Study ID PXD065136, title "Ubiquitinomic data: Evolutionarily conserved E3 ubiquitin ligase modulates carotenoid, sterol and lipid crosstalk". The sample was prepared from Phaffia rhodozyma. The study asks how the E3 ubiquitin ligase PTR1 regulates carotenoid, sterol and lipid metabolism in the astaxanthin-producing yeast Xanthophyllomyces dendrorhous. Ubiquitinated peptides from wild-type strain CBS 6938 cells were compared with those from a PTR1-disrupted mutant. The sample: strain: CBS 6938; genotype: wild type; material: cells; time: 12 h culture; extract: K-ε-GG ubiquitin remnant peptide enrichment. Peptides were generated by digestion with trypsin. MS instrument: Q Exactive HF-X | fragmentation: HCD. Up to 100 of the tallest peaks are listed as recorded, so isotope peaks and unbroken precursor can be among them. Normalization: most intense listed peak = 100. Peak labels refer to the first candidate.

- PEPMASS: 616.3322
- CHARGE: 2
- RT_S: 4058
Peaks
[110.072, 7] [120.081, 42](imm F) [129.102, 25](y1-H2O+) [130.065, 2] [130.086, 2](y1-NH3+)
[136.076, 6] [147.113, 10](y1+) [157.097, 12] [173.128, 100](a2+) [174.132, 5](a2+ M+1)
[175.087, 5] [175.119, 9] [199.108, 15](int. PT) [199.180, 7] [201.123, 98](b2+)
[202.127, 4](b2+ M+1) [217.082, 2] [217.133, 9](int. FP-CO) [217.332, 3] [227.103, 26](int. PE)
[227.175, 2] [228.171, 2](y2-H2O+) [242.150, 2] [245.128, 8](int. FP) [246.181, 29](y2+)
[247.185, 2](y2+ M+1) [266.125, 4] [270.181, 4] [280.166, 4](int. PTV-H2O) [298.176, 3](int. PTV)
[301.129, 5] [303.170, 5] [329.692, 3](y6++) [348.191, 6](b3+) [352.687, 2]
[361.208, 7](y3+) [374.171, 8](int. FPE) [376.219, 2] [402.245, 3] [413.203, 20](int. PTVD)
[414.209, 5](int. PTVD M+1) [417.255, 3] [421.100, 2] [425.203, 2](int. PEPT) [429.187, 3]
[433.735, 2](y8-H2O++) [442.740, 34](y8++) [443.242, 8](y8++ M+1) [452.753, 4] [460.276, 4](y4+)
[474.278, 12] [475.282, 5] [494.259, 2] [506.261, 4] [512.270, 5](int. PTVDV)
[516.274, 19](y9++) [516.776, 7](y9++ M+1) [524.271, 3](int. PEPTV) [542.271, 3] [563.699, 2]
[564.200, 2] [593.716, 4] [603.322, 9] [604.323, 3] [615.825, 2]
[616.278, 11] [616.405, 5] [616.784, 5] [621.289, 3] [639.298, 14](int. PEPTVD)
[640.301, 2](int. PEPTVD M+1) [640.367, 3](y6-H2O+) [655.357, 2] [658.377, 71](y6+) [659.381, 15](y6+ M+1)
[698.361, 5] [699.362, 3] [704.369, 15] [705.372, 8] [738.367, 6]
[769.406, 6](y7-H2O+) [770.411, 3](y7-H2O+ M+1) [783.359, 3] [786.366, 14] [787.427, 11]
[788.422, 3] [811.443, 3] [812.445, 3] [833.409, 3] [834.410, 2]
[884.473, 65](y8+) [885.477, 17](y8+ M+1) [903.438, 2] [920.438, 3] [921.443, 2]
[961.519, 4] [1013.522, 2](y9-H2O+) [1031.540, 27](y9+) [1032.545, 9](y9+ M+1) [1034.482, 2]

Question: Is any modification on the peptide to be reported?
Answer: No, nothing to report.

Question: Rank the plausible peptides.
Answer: TVFPEPTVDVK
Match probability: 0.99

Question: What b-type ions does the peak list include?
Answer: b2 and b3.

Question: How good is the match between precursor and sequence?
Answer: The calculated m/z is 616.3321, so the error is +0.2 ppm.

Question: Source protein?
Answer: Saccharopine dehydrogenase [NAD(+), L-lysine-forming] (A0A0F7SHI1), residues 294 to 304.